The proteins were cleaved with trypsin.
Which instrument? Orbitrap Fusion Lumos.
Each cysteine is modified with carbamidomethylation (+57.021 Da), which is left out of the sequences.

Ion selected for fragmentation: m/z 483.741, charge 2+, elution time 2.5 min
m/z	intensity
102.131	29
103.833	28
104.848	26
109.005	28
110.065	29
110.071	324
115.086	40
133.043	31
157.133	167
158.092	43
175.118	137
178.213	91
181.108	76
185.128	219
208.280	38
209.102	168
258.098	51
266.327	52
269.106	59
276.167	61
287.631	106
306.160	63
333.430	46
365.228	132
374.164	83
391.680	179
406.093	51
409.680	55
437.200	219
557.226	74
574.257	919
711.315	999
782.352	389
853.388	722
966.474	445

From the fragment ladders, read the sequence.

The precursor sits at m/z 483.741 with charge 2+, so the neutral mass is 965.467 Da.

y ladder, starting at 19.018 for water plus a proton, read from the C-terminus:
y1 175.118: +156.100 = R
y2 306.160: +131.042 = M
y3 437.200: +131.040 = M
y4 574.257: +137.057 = H
y5 711.315: +137.058 = H
y6 782.352: +71.037 = A
y7 853.388: +71.036 = A
Between the last y ion and the whole peptide (MH+): 113.09 = L/I

It matches IAAHHMMR, which is 965.469 Da by calculation. The ladders do not distinguish L from I.

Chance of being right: 99%
Ion assignments:
y1: 175.118
y2: 306.160
y3: 437.200
y4: 574.257
y4^2: 287.631
y5: 711.315
y6: 782.352
y6^2: 391.680
y7: 853.388
b2: 185.128
y1-17: 158.092
y4-17: 557.226
a2: 157.133
prec: 966.474
int. AH-28: 181.108
int. AH: 209.102
int. HM: 269.106
imm(H): 110.071